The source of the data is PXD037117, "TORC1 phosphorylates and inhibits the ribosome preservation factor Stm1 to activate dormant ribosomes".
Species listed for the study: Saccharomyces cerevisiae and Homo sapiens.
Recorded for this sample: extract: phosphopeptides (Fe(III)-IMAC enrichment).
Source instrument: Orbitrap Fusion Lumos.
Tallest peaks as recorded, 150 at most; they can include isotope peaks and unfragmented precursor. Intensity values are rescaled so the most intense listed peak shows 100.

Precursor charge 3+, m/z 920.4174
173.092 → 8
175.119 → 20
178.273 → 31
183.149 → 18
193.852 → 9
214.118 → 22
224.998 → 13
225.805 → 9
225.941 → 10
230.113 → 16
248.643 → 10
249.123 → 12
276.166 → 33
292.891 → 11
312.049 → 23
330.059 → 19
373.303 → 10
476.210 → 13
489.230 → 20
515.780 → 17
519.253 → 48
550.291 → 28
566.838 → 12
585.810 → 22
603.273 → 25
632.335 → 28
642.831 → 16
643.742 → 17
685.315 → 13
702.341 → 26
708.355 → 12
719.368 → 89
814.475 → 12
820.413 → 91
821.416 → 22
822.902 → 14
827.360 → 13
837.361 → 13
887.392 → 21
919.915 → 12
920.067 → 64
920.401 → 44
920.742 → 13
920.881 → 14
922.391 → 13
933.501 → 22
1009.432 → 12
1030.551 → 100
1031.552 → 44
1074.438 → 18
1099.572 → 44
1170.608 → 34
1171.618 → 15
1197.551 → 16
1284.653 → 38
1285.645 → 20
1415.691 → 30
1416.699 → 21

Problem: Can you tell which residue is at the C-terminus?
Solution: That is arginine (R).

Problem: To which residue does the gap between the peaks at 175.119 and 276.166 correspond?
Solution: The two peaks differ by 101.047; this matches threonine (T), residue mass 101.048.

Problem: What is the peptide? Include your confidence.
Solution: VNSSTNVNSNTQMNAS[+79.9663]PLTSINETR
Probability correct: 0.99

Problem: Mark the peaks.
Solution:
- y(1), 175.119
- b(2), 214.118
- int TQ, 230.113
- y(2), 276.166
- b(5), 489.230
- y(9)++, 515.780
- y(4), 519.253
- y(10)-H3PO4++, 550.291
- y(11)-H3PO4++, 585.810
- b(6), 603.273
- y(5), 632.335
- y(12)-H3PO4++, 642.831
- b(7)-NH3, 685.315
- b(7), 702.341
- y(13)-H3PO4++, 708.355
- y(6), 719.368
- y(7), 820.413
- y(7) 13C, 821.416
- y(15)-H3PO4++, 822.902
- y(24)+++, 887.392
- y(8), 933.501
- y(9), 1030.551
- y(9) 13C, 1031.552
- y(10)-H3PO4, 1099.572
- y(11)-H3PO4, 1170.608
- y(11)-H3PO4 13C, 1171.618
- y(10), 1197.551
- y(12)-H3PO4, 1284.653
- y(12)-H3PO4 13C, 1285.645
- y(13)-H3PO4, 1415.691
- y(13)-H3PO4 13C, 1416.699